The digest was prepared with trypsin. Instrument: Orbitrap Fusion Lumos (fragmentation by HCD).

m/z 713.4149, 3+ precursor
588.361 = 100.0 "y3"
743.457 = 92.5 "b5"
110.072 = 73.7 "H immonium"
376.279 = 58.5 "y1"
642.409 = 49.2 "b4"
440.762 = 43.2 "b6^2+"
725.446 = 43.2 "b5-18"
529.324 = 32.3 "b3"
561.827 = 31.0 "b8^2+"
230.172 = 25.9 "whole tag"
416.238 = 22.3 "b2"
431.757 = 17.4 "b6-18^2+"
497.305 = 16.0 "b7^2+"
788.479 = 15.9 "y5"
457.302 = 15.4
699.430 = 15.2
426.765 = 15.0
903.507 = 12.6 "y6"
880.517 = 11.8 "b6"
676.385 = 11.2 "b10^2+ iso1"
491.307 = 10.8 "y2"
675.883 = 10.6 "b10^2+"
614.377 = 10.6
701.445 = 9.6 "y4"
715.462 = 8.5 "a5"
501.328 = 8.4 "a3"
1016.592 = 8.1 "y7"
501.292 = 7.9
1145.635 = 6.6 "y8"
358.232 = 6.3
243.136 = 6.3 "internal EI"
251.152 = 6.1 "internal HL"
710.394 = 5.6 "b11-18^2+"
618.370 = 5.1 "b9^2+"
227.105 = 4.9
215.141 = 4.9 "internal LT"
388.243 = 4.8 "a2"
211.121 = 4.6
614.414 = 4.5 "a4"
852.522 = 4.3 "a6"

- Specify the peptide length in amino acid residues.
  15 residues long.

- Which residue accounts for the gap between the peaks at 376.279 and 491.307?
  Here the gap is 115.028, a match for aspartate (D) with its residue mass of 115.027.

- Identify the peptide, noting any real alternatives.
  (tmt)-GEILTHLELDSLPDK(tmt) (very high)